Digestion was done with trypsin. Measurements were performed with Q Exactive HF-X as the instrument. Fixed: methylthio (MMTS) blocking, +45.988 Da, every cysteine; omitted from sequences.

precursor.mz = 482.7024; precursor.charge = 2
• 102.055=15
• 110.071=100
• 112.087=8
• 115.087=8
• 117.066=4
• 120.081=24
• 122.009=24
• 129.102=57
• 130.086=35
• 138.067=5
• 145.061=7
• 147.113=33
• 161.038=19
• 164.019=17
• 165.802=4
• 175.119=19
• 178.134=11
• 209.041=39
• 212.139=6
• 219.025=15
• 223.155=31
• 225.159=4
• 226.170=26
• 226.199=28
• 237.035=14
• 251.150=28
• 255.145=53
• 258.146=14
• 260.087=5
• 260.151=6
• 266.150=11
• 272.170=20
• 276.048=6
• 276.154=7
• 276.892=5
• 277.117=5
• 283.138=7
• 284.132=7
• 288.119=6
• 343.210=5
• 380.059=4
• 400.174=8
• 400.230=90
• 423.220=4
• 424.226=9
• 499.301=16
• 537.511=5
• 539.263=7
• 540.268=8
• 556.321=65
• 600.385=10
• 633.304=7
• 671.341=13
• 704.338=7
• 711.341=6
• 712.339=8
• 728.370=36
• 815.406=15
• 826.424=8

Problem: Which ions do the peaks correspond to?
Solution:
y1	175.119
y2	272.170
y3	343.210
y4	400.230
y5	499.301
y6	556.321
y7	671.341
y8	728.370
y9	815.406
b2	237.035
y2-NH3	255.145
y8-NH3	711.341
b2-H2O	219.025
b3-H2O	276.048
a1	122.009
a2	209.041
internal SG-CO	117.066
internal SG	145.061
internal SGD	260.087
Imm-R-NH3	112.087

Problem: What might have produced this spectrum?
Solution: CSGDGVGAPR - very strong

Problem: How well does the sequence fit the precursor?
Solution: theoretical_mz=482.7024; error=0.0 ppm.